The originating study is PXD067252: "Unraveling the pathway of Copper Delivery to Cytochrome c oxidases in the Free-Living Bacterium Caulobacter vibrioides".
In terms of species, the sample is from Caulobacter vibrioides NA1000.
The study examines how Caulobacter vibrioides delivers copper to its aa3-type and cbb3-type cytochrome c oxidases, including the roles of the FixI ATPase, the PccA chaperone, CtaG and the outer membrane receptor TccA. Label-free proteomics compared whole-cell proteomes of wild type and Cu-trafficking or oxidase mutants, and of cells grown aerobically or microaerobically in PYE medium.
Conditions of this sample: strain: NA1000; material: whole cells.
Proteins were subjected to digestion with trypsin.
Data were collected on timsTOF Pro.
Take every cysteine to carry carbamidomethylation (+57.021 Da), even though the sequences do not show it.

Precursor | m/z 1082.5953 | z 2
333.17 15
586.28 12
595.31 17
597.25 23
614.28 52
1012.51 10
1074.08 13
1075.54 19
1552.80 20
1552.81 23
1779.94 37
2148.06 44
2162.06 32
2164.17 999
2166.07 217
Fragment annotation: p 2164.17 | y_17 1779.94 | y_15-NH3 1552.80 | p-NH3 2+ 1074.08
Peptide matches:
* TLGLPIHSVTAATNSNDILAR (weak, 60%)